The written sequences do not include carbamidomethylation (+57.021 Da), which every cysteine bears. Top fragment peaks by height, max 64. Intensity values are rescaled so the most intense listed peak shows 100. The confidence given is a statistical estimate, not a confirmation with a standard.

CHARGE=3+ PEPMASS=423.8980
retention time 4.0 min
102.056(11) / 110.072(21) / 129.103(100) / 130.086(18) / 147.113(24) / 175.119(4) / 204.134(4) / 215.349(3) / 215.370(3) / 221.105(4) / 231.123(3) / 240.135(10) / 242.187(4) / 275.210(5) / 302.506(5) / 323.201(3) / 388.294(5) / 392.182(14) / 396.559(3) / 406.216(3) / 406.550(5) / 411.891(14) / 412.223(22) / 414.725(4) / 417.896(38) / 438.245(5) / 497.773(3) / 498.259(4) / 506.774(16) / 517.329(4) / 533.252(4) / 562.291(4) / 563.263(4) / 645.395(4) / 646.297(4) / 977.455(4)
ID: EKHTEQEIKK [99%]
PTMs: none
Monoisotopic mass: 1268.6725 Da
Precursor mass error: -0.2 ppm
Matched intensity: 72%
Bond coverage: 7 of 9
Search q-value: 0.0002
Observed mass: 1268.672 Da
Residues whose order the peaks leave open: E1-K2, T4-E5
Identified fragments:
102.056(11) = a1 / 110.072(21) = imm. H / 129.103(100) = y1-H2O / 130.086(18) = y1-NH3 / 147.113(24) = y1 / 175.119(4) = none / 204.134(4) = none / 215.349(3) = none / 215.370(3) = none / 221.105(4) = none / 231.123(3) = none / 240.135(10) = b2-H2O / 242.187(4) = int(IK) / 275.210(5) = y2 / 302.506(5) = none / 323.201(3) = y5 2+ / 388.294(5) = y3 / 392.182(14) = none / 396.559(3) = none / 406.216(3) = none / 406.550(5) = none / 411.891(14) = none / 412.223(22) = none / 414.725(4) = none / 417.896(38) = prec-H2O 3+ / 438.245(5) = y7 2+ / 497.773(3) = y8-H2O 2+ / 498.259(4) = y8-NH3 2+ / 506.774(16) = y8 2+ / 517.329(4) = y4 / 533.252(4) = none / 562.291(4) = b9 2+ / 563.263(4) = none / 645.395(4) = y5 / 646.297(4) = none / 977.455(4) = none

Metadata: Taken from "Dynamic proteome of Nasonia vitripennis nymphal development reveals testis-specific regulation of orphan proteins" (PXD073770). The sample derives from Nasonia vitripennis. The protease here was trypsin. Spectra from Q Exactive HF.